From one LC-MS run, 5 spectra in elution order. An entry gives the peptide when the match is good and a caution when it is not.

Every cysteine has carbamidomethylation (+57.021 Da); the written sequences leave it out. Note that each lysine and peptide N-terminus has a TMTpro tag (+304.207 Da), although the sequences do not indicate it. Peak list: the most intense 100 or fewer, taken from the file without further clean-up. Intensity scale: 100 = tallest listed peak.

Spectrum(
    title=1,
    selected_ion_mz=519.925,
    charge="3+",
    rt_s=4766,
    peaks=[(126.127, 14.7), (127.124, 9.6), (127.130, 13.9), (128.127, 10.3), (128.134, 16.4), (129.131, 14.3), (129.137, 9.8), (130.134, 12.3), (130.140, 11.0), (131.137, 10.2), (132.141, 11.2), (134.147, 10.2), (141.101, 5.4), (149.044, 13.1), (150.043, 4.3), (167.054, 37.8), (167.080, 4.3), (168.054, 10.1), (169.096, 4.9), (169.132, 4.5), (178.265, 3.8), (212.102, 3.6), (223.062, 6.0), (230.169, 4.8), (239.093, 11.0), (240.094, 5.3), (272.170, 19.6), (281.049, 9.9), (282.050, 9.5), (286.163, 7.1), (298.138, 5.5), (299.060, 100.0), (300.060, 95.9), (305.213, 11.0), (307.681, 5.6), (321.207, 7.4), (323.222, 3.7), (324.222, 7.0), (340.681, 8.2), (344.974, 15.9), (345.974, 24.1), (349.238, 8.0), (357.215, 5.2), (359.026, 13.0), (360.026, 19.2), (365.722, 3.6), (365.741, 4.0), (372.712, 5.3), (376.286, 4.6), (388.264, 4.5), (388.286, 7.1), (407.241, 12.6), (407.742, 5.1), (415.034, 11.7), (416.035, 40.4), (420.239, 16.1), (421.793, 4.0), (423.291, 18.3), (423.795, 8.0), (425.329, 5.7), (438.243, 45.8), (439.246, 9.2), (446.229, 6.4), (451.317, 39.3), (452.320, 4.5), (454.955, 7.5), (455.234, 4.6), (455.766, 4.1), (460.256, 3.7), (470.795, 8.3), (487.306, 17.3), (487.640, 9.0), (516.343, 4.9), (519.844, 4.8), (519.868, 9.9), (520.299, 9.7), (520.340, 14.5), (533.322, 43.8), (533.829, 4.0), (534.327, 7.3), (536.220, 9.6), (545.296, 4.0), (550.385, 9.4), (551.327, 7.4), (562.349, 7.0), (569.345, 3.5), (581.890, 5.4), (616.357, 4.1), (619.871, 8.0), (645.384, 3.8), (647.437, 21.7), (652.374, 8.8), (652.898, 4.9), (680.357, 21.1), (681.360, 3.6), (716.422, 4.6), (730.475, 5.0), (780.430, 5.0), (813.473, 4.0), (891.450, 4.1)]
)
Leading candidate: DLM[Oxidation]QTLPS[Phospho]PR
Certainty: very strong
Also possible: none in contention
Chemical formula: C57[13C]7H110N15[15N]2O23PS
Fragment assignments: 126.127 is reporter | 127.124 is reporter | 127.130 is reporter | 128.127 is reporter | 128.134 is reporter | 129.131 is reporter | 129.137 is reporter | 130.134 is reporter | 130.140 is reporter | 131.137 is reporter | 132.141 is reporter | 134.147 is reporter | 272.170 is y2 | 305.213 is whole tag | 420.239 is b1 | 438.243 is y4-H3PO4 | 439.246 is y4-H3PO4 iso1 | 533.322 is b2 | 534.327 is b2 iso1 | 536.220 is y4 | 551.327 is y5-H3PO4 | 616.357 is b3-CH4SO | 680.357 is b3 | 681.360 is b3 iso1 | 780.430 is y7-H3PO4 | 891.450 is b5-H2O

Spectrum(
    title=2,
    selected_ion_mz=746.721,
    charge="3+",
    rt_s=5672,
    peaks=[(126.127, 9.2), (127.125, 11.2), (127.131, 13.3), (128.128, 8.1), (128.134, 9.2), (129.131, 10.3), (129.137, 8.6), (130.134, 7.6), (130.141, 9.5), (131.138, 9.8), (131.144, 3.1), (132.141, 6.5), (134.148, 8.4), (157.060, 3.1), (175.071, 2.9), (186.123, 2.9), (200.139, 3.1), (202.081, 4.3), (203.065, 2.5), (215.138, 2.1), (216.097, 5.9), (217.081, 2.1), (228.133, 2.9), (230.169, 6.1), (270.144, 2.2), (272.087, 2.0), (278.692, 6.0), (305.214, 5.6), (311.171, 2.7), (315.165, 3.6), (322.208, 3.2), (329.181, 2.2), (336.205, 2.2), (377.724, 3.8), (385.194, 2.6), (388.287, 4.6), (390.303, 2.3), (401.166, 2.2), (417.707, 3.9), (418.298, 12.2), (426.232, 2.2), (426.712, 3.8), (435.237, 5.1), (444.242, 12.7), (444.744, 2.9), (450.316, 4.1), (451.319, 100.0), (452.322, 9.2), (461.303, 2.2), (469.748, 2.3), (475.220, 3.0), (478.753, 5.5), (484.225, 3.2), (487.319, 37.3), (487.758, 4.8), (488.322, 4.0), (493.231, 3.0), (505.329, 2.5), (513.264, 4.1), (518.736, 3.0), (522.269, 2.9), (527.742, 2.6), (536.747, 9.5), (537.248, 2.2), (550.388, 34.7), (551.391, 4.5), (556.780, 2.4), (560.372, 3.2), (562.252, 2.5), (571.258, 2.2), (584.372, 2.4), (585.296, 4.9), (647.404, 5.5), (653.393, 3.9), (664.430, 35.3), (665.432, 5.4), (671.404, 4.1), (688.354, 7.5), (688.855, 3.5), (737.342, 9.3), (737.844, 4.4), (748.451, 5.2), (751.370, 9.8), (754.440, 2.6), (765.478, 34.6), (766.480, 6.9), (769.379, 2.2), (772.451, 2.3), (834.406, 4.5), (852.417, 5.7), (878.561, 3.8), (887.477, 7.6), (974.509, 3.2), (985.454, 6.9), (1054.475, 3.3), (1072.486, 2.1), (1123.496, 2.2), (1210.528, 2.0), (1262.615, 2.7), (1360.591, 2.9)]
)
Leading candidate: LS[Phospho]PSTDSSSNLTNVK
Certainty: very strong
Also possible: none in contention
Chemical formula: C79[13C]14H159N20[15N]4O36P
Fragment assignments: 126.127 is reporter | 127.125 is reporter | 127.131 is reporter | 128.128 is reporter | 128.134 is reporter | 129.131 is reporter | 129.137 is reporter | 130.134 is reporter | 130.141 is reporter | 131.138 is reporter | 131.144 is reporter | 132.141 is reporter | 134.148 is reporter | 157.060 is SS-H2O internal | 175.071 is SS internal | 200.139 is NL-CO internal | 202.081 is SN internal | 203.065 is DS internal | 215.138 is LT internal | 216.097 is TN internal | 217.081 is TD internal | 228.133 is NL internal | 305.214 is whole tag | 311.171 is NLT-H2O internal | 315.165 is SNL internal | 329.181 is NLT internal | 390.303 is a1 | 401.166 is PSTD internal | 418.298 is b1 | 451.319 is y1 | 452.322 is y1 iso1 | 487.319 is b2-H3PO4 | 488.322 is b2-H3PO4 iso1 | 550.388 is y2 | 551.391 is y2 iso1 | 584.372 is b3-H3PO4 | 585.296 is b2 | 647.404 is y3-NH3 | 664.430 is y3 | 665.432 is y3 iso1 | 671.404 is b4-H3PO4 | 748.451 is y4-NH3 | 751.370 is b4-H2O | 765.478 is y4 | 766.480 is y4 iso1 | 769.379 is b4 | 772.451 is b5-H3PO4 | 852.417 is b5-H2O | 878.561 is y5 | 887.477 is b6-H3PO4 | 974.509 is b7-H3PO4 | 985.454 is b6 | 1054.475 is b7-H2O | 1072.486 is b7 | 1262.615 is b10-H3PO4 | 1360.591 is b10

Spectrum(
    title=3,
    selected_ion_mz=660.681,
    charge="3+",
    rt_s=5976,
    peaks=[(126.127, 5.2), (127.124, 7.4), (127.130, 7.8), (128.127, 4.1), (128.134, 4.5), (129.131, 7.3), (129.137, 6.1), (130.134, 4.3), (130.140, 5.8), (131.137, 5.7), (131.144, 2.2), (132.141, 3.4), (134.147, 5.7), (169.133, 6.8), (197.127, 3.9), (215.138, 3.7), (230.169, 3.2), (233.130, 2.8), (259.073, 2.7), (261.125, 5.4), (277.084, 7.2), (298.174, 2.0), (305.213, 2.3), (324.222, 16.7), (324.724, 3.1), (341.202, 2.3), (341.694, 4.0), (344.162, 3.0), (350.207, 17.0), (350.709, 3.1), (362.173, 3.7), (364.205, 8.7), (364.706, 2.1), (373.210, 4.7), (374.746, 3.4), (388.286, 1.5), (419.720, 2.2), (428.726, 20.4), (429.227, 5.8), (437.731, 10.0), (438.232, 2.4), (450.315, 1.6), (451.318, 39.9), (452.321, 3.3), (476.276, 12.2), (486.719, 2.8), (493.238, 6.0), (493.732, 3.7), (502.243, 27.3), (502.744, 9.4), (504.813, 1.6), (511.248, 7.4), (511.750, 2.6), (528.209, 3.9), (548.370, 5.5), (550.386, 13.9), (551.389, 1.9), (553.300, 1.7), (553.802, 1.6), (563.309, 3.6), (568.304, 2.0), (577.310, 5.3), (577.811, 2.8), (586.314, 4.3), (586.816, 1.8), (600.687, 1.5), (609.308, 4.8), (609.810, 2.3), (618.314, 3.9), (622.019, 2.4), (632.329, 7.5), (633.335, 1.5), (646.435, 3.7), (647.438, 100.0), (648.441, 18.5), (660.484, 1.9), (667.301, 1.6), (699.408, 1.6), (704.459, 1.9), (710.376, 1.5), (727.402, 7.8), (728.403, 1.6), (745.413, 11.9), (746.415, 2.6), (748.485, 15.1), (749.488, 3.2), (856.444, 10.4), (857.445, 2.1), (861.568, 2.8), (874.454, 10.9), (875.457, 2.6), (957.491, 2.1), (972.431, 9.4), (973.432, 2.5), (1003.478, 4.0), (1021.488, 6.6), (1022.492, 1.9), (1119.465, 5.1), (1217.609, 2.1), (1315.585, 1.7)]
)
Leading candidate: no reliable match

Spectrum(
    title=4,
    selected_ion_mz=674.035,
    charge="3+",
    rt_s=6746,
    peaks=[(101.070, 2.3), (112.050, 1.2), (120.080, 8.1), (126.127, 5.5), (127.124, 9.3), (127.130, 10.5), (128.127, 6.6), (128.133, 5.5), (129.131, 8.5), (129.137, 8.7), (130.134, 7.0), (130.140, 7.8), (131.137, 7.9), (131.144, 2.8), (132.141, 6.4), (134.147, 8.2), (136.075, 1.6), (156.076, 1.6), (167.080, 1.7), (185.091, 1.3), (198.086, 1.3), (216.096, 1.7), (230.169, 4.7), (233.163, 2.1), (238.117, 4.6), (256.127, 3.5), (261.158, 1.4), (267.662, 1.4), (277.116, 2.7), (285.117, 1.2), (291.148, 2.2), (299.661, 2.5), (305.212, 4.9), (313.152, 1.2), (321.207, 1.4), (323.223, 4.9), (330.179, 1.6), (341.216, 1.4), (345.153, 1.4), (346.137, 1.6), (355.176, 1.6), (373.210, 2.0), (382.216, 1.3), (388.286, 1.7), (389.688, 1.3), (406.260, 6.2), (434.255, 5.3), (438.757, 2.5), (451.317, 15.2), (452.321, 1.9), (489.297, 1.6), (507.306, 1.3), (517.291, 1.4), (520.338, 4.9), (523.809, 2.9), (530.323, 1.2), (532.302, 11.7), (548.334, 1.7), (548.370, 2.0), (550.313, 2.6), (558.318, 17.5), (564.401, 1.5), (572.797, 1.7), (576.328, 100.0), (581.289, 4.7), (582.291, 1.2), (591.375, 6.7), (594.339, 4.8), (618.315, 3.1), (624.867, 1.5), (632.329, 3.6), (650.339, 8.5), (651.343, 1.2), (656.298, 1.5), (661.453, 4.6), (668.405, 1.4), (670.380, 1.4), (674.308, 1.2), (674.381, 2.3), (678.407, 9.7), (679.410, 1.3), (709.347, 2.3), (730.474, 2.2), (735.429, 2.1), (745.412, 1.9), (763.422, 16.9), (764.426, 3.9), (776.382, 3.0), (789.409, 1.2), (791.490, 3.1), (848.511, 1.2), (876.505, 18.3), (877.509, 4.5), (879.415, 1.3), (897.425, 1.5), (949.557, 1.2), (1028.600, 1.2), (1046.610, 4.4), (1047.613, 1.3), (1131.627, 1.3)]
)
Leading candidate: SNGSILPSALSAS[Phospho]K
Certainty: very strong
Also possible: none in contention
Chemical formula: C72[13C]14H149N18[15N]4O30P; Specificity: one end was not made by the enzyme
Fragment assignments: 126.127 is reporter | 127.124 is reporter | 127.130 is reporter | 128.127 is reporter | 128.133 is reporter | 129.131 is reporter | 129.137 is reporter | 130.134 is reporter | 130.140 is reporter | 131.137 is reporter | 131.144 is reporter | 132.141 is reporter | 134.147 is reporter | 238.117 is PSA-H2O internal | 256.127 is PSA internal | 305.212 is whole tag | 451.317 is y1 | 452.321 is y1 iso1 | 520.338 is y2-H3PO4 | 523.809 is y8-H3PO4^2 | 572.797 is y8^2 | 591.375 is y3-H3PO4 | 618.315 is y2 | 632.329 is b4-H2O | 650.339 is b4 | 651.343 is b4 iso1 | 678.407 is y4-H3PO4 | 679.410 is y4-H3PO4 iso1 | 735.429 is a5 | 745.412 is b5-H2O | 763.422 is b5 | 764.426 is b5 iso1 | 776.382 is y4 | 791.490 is y5-H3PO4 | 848.511 is a6 | 876.505 is b6 | 877.509 is b6 iso1 | 949.557 is y7-H3PO4 | 1046.610 is y8-H3PO4 | 1047.613 is y8-H3PO4 iso1 | 1131.627 is b9

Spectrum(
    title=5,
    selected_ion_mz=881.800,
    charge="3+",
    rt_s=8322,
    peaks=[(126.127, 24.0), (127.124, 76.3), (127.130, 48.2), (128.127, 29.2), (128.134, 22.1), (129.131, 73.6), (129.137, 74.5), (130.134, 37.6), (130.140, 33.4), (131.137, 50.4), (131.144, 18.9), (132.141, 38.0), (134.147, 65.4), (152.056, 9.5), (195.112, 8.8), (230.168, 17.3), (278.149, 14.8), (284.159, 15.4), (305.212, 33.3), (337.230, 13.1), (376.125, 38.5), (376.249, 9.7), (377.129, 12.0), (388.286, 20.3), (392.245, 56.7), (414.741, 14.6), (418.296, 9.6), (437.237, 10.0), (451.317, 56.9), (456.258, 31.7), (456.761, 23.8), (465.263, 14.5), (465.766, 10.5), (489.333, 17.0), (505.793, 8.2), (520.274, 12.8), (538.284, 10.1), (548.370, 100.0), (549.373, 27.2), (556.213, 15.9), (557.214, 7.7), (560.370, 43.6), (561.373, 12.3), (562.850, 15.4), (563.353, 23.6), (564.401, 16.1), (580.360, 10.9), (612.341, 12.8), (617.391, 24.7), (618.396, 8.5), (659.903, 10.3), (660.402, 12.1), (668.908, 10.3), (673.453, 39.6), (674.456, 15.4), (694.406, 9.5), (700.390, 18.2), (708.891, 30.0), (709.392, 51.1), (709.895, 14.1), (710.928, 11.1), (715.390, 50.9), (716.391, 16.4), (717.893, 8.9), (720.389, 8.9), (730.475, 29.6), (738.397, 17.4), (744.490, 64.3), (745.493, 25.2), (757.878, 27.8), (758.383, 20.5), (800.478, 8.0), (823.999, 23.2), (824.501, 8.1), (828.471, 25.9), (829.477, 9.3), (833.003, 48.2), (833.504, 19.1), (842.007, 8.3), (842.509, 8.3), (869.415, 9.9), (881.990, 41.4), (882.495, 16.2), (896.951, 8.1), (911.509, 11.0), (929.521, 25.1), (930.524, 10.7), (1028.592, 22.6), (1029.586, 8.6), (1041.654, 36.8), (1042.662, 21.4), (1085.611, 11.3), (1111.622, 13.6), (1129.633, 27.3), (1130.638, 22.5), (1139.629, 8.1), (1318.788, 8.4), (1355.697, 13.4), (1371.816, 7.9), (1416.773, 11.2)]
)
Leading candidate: SPPEITVTPPT[Phospho]PTLLS[Phospho]PK
Certainty: strong
Also possible: none in contention
Chemical formula: C102[13C]14H195N21[15N]4O39P2
Fragment assignments: 126.127 is reporter | 127.124 is reporter | 127.130 is reporter | 128.127 is reporter | 128.134 is reporter | 129.131 is reporter | 129.137 is reporter | 130.134 is reporter | 130.140 is reporter | 131.137 is reporter | 131.144 is reporter | 132.141 is reporter | 134.147 is reporter | 305.212 is whole tag | 376.125 is PPT[Phospho] internal | 377.129 is PPT[Phospho] internal iso1 | 392.245 is b1 | 437.237 is PPEI internal | 451.317 is y1 | 538.284 is PPEIT internal | 548.370 is y2 | 549.373 is y2 iso1 | 617.391 is y3-H3PO4 | 618.396 is y3-H3PO4 iso1 | 708.891 is y10-H3PO4^2 | 709.392 is y10-H3PO4^2 iso1 | 709.895 is y10-H3PO4^2 iso2 | 715.390 is b4 | 716.391 is b4 iso1 | 730.475 is y4-H3PO4 | 757.878 is y10^2 | 758.383 is y10^2 iso1 | 800.478 is a5 | 828.471 is b5 | 829.477 is b5 iso1 | 911.509 is b6-H2O | 929.521 is b6 | 930.524 is b6 iso1 | 1028.592 is b7 | 1041.654 is y7-H3PO4 | 1042.662 is y7-H3PO4 iso1 | 1111.622 is b8-H2O | 1129.633 is b8 | 1130.638 is b8 iso1 | 1139.629 is y7 | 1416.773 is y10-H3PO4

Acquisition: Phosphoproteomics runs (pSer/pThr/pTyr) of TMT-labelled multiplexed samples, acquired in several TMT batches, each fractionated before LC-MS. Conditions of this sample: fraction: 1. The enzyme used for digestion was trypsin. Fragmented by HCD.